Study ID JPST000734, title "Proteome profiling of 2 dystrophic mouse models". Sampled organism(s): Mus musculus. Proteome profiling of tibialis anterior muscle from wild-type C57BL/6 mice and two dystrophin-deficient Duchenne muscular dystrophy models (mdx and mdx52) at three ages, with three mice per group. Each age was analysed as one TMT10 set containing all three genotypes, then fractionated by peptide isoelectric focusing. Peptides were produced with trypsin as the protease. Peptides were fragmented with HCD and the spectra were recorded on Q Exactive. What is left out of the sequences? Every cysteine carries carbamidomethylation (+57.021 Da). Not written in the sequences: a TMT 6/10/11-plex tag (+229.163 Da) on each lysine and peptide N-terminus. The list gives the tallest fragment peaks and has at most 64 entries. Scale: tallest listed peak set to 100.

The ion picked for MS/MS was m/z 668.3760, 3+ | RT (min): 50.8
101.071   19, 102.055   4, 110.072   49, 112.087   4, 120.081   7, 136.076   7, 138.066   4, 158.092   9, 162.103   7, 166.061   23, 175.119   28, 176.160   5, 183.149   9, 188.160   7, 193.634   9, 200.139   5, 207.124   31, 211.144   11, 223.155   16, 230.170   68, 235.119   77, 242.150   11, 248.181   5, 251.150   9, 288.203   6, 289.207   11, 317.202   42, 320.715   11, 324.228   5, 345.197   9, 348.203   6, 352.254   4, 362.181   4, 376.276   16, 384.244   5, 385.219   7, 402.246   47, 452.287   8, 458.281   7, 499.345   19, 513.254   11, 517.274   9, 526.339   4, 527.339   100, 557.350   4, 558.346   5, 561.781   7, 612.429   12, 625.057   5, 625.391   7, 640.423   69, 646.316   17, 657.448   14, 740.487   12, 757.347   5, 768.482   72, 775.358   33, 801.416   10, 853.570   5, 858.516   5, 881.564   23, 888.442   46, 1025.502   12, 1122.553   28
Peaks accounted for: immonium Q 101.071 | immonium E 102.055 | immonium H 110.072 | immonium R-NH3 112.087 | y1-NH3 158.092 | y1 175.119 | int(PL-CO) 183.149 | int(PH-CO) 207.124 | int(PL) 211.144 | int(HI-CO) 223.155 | cleaved tag 230.170 | int(PH) 235.119 | int(LQ) 242.150 | int(HI) 251.150 | y2 288.203 | a1 289.207 | b1 317.202 | int(PLL) 324.228 | int(LPH) 348.203 | y3-NH3 385.219 | y3 402.246 | int(PLLQ) 452.287 | a3 499.345 | y8²⁺ 513.254 | y4 517.274 | b3 527.339 | b8²⁺ 558.346 | y9²⁺ 561.781 | a4 612.429 | b4 640.423 | y5 646.316 | a5 740.487 | y6-H2O 757.347 | b5 768.482 | y6 775.358 | a6 853.570 | b6 881.564 | y7 888.442 | y8 1025.502 | y9 1122.553
Sequence: SPLLQLPHIEEDNLR - 0.99
Monoisotopic mass: 2002.1050 Da
Intensity explained: 84%
Source protein: Translocation protein SEC63 homolog (Sec63, Q8VHE0)
Stretches of unproven order: P2-L3